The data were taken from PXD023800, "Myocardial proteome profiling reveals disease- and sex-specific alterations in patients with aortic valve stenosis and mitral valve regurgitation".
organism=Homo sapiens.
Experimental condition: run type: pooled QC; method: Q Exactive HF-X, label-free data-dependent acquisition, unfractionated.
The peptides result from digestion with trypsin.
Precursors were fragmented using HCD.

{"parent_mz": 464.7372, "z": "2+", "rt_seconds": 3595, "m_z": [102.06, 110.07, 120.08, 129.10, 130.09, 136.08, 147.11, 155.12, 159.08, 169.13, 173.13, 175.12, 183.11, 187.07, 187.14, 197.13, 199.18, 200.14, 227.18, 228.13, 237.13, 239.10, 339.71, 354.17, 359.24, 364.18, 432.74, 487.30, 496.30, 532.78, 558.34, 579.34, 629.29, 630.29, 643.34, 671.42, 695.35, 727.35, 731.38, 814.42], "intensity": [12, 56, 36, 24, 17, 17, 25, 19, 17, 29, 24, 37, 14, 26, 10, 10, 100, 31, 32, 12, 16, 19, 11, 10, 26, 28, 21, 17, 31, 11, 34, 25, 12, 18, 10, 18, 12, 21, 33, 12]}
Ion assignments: y(1) (175.12) | y(3) (359.24) | y(4) (496.30) | y(5) (643.34) | b(2) (187.07) | y(5)-CH4SO (579.34) | a(2) (159.08) | p-CH4SO^2 (432.74) | imm E (102.06) | imm H (110.07)
Peptide call: GEVM(+15.99)HALR, confident
PTMs: oxidation on M4; Chemical formula: C38H65N13O12S; Intensity explained: 28%; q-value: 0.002; Taxon: Homo sapiens; Observed mass: 927.460 Da; Termini: one end was not made by the enzyme; Residues whose order the peaks leave open: G1-E2, A6-L7